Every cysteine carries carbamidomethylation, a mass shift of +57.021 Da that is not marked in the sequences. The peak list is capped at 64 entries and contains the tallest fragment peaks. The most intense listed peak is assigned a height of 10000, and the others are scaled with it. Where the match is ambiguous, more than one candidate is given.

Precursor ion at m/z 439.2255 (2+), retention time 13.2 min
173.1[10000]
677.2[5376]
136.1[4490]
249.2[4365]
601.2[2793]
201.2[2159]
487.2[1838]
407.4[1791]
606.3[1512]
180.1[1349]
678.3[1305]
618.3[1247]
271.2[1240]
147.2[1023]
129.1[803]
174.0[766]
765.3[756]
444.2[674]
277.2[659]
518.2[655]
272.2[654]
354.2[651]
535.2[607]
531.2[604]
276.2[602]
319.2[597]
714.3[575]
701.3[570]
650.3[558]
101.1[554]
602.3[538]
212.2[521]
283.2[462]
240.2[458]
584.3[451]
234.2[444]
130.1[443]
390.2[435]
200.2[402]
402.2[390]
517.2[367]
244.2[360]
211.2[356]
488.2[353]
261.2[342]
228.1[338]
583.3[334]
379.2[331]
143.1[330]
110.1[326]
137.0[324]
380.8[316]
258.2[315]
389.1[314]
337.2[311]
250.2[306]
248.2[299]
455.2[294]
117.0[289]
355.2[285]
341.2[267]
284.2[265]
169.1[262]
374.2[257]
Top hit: SLAAQMEK (99%)
Molecular formula: C36H64N10O13S
Monoisotopic mass: 876.4375 Da
Backbone bonds with an ion: 5 of 7
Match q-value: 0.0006
From protein: CWF19-like protein 2 (CWF19L2, Q2TBE0)
Position in protein: 667-674
Taxon: Homo sapiens
Measured neutral mass: 876.436 Da
Stretches of unproven order: S1-L2, Q5-M6
Assigned peaks: 147.2 y1, 276.2 y2, 535.2 y4, 606.3 y5, 677.2 y6, 201.2 b2, 272.2 b3, 602.3 b6, 129.1 y1-H2O, 258.2 y2-H2O, 389.1 y3-H2O, 390.2 y3-NH3, 517.2 y4-H2O, 518.2 y4-NH3, 584.3 b6-H2O, 714.3 b7-NH3, 173.1 a2, 244.2 a3, 678.3 y6 iso1

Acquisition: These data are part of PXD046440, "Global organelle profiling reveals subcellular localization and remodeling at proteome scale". Species in the dataset: Homo sapiens and Human coronavirus OC43. Recorded for this sample: strain: HEK293; material: cells. Enzyme: trypsin. MS/MS on Orbitrap Fusion Lumos, fragmentation by HCD. Fragment masses are of low resolution, good to about 0.5 m/z.